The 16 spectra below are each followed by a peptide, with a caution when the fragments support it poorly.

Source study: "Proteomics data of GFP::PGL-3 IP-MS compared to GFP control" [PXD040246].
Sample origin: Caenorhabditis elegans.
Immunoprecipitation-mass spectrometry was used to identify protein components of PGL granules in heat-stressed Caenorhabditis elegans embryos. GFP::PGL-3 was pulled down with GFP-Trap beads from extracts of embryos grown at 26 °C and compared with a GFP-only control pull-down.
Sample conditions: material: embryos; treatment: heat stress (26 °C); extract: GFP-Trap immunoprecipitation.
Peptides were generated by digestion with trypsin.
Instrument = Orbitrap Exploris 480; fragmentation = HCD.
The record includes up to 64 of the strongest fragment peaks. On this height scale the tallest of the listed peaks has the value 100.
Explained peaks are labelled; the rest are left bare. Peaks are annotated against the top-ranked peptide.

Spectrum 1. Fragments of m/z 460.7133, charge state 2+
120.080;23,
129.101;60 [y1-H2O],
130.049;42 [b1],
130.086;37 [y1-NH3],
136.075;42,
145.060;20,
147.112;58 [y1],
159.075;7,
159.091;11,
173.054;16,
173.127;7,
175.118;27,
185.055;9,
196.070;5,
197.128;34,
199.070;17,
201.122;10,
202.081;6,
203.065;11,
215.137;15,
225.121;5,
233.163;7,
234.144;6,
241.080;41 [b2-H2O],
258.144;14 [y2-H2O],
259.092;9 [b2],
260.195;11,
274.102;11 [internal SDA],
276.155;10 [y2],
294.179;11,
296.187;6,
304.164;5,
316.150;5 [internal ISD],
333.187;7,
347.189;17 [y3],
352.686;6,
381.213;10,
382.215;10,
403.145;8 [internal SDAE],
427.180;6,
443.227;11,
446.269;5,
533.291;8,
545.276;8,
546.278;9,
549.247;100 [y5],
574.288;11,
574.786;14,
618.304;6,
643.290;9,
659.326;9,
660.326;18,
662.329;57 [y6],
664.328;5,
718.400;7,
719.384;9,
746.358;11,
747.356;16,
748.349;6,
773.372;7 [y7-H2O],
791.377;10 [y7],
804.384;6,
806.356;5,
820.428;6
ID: (+42.01)-SEISDAEK (85%)
Precursor mass error: -1.5 ppm

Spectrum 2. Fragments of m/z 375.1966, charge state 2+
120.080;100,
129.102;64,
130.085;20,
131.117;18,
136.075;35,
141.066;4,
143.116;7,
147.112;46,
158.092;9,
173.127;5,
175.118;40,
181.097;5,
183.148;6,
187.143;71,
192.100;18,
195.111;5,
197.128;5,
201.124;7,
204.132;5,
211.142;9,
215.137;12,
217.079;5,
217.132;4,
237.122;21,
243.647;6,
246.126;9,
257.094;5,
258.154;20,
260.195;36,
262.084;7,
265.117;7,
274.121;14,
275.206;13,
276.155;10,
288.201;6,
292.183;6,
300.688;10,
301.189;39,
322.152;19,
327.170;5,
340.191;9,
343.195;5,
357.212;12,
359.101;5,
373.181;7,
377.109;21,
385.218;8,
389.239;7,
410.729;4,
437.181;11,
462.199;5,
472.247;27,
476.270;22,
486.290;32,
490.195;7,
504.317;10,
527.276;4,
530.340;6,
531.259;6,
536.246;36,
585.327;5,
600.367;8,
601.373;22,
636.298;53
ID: unknown

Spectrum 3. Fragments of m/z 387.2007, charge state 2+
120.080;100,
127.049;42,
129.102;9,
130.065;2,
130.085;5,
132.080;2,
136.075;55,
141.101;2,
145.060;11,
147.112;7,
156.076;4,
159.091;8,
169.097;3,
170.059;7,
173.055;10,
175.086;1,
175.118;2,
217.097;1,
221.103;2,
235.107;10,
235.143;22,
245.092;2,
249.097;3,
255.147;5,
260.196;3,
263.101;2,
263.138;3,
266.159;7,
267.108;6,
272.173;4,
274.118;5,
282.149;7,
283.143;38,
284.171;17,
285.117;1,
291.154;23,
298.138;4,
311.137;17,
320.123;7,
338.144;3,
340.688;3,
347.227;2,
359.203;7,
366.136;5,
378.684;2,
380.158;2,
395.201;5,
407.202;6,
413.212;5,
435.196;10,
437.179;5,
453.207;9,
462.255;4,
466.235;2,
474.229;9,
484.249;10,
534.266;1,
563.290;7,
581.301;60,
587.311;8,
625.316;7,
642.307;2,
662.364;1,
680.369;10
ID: no confident match

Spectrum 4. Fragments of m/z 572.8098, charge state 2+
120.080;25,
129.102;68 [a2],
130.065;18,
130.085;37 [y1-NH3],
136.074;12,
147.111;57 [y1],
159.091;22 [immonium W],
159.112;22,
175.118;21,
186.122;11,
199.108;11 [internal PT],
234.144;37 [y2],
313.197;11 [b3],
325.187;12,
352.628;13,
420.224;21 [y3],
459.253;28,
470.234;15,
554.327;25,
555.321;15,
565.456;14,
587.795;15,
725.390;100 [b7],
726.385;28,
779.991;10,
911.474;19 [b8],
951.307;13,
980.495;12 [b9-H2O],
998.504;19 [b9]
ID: GVRPTVDWSK (80%)

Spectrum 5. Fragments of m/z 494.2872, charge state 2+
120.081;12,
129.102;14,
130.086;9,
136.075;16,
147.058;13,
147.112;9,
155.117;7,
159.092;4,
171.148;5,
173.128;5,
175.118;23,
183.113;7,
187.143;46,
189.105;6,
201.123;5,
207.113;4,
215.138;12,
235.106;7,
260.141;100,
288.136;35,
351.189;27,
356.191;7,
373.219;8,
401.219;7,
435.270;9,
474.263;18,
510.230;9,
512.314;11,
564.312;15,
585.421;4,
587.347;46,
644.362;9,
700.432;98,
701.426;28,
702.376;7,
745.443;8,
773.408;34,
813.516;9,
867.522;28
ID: none found

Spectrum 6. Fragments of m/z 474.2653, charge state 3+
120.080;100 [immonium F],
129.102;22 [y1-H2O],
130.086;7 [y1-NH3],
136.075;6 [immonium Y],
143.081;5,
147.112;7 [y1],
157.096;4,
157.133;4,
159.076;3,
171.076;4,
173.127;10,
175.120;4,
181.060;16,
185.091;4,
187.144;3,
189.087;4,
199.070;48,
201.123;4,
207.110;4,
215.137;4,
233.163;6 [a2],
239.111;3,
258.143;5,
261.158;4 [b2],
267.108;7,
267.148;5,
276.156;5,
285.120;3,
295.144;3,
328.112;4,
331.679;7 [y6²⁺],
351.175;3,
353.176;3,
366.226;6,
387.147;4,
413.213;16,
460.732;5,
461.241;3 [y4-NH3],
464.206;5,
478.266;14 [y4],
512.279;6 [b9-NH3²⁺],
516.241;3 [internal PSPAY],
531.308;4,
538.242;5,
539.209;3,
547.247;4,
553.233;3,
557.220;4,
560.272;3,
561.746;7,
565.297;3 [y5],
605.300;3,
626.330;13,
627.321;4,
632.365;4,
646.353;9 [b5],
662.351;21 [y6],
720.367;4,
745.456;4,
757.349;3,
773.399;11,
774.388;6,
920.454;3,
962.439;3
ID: IFKQEIPSPAYK (95%)
Precursor mass error: -1.5 ppm

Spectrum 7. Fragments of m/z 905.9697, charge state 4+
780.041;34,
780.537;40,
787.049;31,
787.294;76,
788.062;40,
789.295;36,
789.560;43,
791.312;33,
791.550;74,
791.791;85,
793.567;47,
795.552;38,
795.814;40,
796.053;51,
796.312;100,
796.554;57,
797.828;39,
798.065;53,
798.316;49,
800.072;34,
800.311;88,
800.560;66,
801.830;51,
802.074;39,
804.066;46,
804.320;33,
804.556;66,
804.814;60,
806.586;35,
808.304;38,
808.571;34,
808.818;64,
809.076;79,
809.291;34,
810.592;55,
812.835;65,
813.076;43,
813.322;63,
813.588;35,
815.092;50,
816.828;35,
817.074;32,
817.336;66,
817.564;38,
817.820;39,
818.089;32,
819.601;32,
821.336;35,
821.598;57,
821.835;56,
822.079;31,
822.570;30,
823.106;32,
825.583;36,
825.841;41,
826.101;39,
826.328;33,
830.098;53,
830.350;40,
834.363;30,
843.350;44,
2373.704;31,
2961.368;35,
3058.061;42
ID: unknown

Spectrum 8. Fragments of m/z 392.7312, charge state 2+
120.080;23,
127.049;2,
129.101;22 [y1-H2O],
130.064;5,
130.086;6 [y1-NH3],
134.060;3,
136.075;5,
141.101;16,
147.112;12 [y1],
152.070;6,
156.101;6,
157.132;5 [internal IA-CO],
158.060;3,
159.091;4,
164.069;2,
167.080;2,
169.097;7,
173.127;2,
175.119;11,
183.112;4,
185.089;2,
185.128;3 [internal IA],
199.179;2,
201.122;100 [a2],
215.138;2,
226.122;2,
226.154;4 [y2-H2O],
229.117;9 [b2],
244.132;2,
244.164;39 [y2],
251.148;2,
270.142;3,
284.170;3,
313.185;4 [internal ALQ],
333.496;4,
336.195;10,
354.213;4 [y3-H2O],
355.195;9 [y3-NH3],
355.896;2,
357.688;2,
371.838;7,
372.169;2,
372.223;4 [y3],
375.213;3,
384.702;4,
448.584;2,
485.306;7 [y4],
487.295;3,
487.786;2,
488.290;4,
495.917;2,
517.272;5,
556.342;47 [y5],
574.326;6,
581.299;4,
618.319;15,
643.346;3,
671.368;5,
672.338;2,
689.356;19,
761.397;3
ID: DIALQPK (90%)
Precursor mass error: -1.5 ppm

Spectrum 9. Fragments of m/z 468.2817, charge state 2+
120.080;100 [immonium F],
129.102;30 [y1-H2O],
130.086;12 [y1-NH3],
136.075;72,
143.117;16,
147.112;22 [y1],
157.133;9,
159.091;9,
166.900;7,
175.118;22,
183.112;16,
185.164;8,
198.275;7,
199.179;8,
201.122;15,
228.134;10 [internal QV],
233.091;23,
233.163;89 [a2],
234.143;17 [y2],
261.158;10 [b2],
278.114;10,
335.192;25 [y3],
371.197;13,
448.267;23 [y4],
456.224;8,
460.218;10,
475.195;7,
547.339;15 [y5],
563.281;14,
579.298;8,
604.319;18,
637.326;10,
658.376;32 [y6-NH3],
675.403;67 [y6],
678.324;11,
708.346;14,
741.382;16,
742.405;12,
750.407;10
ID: FIQVITSK (85%)
Precursor mass error: +0.1 ppm

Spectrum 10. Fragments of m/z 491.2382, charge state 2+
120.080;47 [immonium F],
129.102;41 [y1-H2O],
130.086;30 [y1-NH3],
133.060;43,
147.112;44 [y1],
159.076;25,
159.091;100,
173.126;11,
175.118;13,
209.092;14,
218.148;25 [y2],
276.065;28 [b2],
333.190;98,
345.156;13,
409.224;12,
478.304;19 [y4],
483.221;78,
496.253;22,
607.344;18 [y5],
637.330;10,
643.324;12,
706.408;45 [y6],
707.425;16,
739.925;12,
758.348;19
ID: DC(+57.02)VEFIAK (95%)
Precursor mass error: -1.9 ppm

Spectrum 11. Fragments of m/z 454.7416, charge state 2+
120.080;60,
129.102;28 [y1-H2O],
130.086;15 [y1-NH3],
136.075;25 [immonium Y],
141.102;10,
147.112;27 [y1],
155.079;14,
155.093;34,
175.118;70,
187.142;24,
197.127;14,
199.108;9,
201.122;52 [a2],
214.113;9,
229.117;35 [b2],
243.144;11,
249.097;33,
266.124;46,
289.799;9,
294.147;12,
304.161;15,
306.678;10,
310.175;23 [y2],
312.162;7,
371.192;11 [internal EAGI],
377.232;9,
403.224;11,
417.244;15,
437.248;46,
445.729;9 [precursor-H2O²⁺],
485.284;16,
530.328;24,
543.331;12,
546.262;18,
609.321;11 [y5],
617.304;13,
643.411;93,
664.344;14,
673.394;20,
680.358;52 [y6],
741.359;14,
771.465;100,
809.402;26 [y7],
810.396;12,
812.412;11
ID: VEAGIEYK (90%)
Precursor mass error: +3.9 ppm

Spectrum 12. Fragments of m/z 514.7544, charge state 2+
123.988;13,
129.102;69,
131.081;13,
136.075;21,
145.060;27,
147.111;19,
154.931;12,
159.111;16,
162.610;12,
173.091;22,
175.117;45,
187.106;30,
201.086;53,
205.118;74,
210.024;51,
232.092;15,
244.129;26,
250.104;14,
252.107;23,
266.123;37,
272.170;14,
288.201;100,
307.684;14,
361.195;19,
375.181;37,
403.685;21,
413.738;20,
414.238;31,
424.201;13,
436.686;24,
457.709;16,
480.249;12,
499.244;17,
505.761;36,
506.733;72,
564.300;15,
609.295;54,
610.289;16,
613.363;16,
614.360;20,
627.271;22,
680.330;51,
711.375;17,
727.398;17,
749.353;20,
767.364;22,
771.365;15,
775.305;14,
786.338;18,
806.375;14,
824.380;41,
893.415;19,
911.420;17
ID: none found

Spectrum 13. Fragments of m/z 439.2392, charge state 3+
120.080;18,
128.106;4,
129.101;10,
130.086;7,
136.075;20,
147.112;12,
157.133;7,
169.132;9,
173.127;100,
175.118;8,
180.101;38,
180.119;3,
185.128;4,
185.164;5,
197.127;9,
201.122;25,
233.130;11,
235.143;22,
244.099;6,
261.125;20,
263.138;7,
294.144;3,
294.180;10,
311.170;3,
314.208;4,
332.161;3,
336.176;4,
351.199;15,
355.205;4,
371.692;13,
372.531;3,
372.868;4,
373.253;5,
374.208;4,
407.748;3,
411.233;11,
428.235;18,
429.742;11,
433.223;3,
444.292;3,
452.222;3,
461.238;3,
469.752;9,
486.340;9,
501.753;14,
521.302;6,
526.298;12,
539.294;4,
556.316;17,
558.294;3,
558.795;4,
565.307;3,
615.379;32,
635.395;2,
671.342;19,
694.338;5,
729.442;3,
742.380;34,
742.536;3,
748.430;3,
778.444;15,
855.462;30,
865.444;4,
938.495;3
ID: unassigned

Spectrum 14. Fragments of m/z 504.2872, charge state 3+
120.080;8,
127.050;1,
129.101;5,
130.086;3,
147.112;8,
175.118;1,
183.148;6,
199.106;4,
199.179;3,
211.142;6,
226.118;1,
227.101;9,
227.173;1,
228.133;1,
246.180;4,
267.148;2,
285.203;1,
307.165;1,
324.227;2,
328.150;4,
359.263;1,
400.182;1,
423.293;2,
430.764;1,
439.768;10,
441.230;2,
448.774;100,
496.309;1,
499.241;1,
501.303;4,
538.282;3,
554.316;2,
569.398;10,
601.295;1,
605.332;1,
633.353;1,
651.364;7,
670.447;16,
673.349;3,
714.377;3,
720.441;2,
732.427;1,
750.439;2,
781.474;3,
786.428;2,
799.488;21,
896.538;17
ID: no peptide assigned

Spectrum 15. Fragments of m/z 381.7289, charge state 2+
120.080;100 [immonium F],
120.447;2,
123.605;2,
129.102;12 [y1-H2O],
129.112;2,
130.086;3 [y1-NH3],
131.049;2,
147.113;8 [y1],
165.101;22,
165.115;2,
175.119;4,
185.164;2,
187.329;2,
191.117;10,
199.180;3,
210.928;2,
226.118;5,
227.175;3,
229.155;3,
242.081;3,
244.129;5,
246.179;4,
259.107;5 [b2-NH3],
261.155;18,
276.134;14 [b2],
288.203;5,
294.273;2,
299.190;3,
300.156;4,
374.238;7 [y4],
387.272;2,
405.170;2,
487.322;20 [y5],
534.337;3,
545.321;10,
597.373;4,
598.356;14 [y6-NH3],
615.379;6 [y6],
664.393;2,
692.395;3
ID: FQIGGLK (80%)

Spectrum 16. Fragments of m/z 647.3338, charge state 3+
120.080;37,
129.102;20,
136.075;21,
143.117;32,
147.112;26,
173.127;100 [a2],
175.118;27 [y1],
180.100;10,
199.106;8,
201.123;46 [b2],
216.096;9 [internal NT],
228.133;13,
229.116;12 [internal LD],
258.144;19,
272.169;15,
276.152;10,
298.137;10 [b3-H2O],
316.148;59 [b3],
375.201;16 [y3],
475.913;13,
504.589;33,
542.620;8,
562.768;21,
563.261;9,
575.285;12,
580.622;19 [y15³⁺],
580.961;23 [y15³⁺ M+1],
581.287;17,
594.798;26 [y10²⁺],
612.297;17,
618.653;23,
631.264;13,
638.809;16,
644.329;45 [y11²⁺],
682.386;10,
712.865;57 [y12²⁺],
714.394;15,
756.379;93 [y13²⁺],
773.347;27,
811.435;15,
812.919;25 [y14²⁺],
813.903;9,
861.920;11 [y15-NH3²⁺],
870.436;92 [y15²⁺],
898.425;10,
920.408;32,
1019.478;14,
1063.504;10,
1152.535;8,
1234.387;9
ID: SLDISHVVNTDRLDAER (99%)
Precursor mass error: +1.9 ppm